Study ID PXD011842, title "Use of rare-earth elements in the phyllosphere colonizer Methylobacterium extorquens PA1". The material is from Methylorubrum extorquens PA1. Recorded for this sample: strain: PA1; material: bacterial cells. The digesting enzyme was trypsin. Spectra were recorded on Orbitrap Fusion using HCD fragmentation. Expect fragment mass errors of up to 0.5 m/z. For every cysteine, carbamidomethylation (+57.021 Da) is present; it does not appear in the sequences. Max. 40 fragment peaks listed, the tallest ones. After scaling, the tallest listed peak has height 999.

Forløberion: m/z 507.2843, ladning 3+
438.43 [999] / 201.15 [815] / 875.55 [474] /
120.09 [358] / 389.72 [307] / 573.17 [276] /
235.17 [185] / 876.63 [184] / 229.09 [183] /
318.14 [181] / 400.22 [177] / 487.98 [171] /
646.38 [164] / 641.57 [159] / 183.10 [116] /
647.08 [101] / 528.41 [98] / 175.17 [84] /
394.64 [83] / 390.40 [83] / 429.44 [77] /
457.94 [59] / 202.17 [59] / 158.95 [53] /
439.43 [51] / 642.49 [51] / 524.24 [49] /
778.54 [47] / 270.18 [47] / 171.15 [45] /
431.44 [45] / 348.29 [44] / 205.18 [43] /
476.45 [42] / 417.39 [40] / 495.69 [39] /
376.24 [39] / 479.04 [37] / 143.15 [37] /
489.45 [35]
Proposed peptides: {"DLFGIVPHLQPGAR": "very high, 99%"}
Modifications: none
Calculated mass: 1518.8307 Da
Precursor mass error: +0.2 ppm
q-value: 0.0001
Protein match: Bifunctional cobalt-precorrin-7 (C(5))-methyltransferase/cobalt-precorrin-6B (C(15))-methyltransferase (KEC54_05920, A0AAX3WM54)
Precursor neutral mass: 1518.831 Da
Peaks accounted for: y1 175.17 | y4 400.22 | y5 528.41 | y6 641.57 | y7 778.54 | y7^2+ 389.72 | y8 875.55 | y8^2+ 438.43 | y11^2+ 573.17 | y12^2+ 646.38 | b2 229.09 | b3 376.24 | a2 201.15 | a3 348.29 | y9^2+ or b9-H2O^2+ 487.98 | immonium F 120.09 | y6 isotope 642.49 | y8 isotope 876.63